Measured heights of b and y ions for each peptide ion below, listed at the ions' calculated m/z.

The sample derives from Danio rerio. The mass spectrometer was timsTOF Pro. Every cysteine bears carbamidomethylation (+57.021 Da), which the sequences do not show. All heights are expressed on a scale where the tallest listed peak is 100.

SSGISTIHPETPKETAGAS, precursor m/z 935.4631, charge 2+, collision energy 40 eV
232.093; 53% b3
305.146; 57% y4
345.177; 37% b4
406.193; 40% y5
432.209; 67% b5
533.257; 73% b6
535.236; 30% y6
646.341; 73% b7
663.331; 43% y7
760.384; 33% y8
783.400; 77% b8
861.431; 53% y9
1009.495; 15% b10
1087.527; 53% y11
1110.543; 35% b11
1207.595; 100% b12

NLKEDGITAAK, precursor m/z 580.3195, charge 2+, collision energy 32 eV
218.150; 19% y2
228.134; 50% b2
289.187; 40% y3
356.229; 22% b3
390.235; 100% y4
485.272; 82% b4
503.319; 21% y5
560.340; 98% y6
600.299; 36% b5
657.320; 61% b6
675.367; 63% y7
770.404; 65% b7
804.410; 93% y8
871.452; 36% b8
932.505; 100% y9
942.489; 45% b9
1013.526; 63% b10
1045.589; 33% y10

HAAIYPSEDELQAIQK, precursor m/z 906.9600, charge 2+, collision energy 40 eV
209.103; 32% b2
275.171; 71% y2
280.140; 90% b3
388.255; 15% y3
393.224; 100% b4
459.293; 65% y4
556.288; 61% b5
587.351; 18% y5
653.341; 29% b6
700.435; 55% y6
740.373; 44% b7
829.478; 52% y7
869.415; 65% b8
984.442; 53% b9
1257.632; 47% y11
1420.695; 18% y12
1425.664; 65% b13

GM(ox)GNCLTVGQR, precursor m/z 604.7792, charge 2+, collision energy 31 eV
205.064; 9% b2
360.199; 36% y3
376.129; 53% b4
459.267; 49% y4
536.159; 20% b5
560.315; 100% y5
649.243; 9% b6
673.399; 44% y6
833.430; 53% y7
1004.494; 22% y9

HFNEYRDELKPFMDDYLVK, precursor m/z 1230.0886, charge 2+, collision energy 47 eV
285.135; 45% b2
522.329; 60% y4
528.220; 10% b4
637.356; 24% y5
752.383; 38% y6
847.385; 39% b6
883.423; 100% y7
962.411; 10% b7
1091.454; 12% b8
1127.544; 10% y9
1204.538; 43% b9
1332.633; 52% b10

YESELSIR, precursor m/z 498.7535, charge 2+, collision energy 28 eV
288.203; 11% y2
293.113; 13% b2
375.235; 45% y3
380.145; 12% b3
488.319; 40% y4
509.188; 10% b4
617.362; 24% y5
704.394; 100% y6
833.436; 31% y7